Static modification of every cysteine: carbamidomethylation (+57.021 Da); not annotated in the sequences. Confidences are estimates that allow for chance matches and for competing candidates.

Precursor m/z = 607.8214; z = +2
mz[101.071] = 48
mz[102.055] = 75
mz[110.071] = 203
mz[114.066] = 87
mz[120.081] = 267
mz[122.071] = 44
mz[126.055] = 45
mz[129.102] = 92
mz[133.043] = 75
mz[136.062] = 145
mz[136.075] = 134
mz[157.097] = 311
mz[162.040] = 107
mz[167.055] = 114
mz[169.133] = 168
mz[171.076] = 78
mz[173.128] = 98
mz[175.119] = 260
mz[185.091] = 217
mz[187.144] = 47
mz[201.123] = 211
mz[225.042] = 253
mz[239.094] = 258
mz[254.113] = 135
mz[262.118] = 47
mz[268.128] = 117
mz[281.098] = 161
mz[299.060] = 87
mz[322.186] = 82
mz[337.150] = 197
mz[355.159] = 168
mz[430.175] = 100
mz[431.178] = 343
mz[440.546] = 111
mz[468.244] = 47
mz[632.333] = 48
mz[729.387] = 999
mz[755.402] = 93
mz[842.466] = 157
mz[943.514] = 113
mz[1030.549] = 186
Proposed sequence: SPSTLPASLGER
Estimated probability: 99%
Formula: C51H87N15O19
Calculated monoisotopic mass: 1213.6303 Da
Explained intensity: 46%
Bond coverage: 6 of 11
Order taken from the database: S1-P2, A7-E11
Labelled peaks:
  175.119 y(1)
  632.333 y(6)
  729.387 y(7)
  842.466 y(8)
  943.514 y(9)
  1030.549 y(10)
  185.091 b(2)
  254.113 b(3)-18
  355.159 b(4)-18
  468.244 b(5)-18
  157.097 a(2)
  173.128 int(SL-28)
  201.123 int(SL)
  102.055 imm E

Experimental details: Sample source (organism): Rattus norvegicus. Experimental condition: method: nanoLC-MS/MS, data-dependent acquisition, label-free. The peptides come from proteins digested with trypsin.